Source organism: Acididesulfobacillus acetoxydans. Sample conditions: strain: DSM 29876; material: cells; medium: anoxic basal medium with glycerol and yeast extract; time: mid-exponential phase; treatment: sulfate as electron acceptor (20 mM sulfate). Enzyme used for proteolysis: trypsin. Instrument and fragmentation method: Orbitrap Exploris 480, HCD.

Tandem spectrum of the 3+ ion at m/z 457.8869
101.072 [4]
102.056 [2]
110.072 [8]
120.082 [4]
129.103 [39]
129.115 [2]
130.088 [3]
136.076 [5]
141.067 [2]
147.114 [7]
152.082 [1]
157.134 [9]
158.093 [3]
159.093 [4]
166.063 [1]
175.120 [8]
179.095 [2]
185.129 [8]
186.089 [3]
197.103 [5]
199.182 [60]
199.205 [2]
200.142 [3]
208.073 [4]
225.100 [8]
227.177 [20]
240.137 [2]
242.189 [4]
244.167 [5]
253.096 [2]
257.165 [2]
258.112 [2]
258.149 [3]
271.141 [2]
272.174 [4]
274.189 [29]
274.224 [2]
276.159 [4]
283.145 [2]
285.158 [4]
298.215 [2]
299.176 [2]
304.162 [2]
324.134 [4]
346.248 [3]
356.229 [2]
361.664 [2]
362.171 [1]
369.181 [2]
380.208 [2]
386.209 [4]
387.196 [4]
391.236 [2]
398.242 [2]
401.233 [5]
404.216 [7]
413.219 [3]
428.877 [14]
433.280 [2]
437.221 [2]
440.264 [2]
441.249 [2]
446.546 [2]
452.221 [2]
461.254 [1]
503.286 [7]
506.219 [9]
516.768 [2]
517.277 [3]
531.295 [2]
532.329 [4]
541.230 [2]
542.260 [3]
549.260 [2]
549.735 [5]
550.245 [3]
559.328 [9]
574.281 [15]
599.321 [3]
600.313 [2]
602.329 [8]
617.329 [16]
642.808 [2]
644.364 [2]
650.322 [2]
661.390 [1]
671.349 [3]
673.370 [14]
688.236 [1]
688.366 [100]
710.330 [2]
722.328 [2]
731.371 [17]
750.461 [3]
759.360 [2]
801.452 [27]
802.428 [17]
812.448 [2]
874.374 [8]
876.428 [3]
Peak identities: immonium E = 102.056 | immonium H = 110.072 | immonium F = 120.082 | immonium R = 129.115 | y(1)-NH3 = 158.093 | y(1) = 175.120 | a(2) = 197.103 | b(2) = 225.100 | y(2)-NH3 = 257.165 | y(2) = 274.189 | b(6)²⁺ = 361.664 | y(10)³⁺ = 428.877 | y(8)²⁺ = 516.768 | b(9)-NH3²⁺ = 541.230 | b(9)²⁺ = 549.735 | y(9)²⁺ = 574.281 | y(10)²⁺ = 642.808 | y(5) = 650.322 | b(6) = 722.328 | y(7) = 876.428
Proposed peptides:
- SHDRPEFNDVR [0.99]
PTMs: none
Chemical formula: C57H86N20O20
Precursor mass error: +4.5 ppm
Share of listed intensity explained: 18%
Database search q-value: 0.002
Species: Acididesulfobacillus acetoxydans
Measured neutral mass: 1370.639 Da
Termini: one end was not made by the enzyme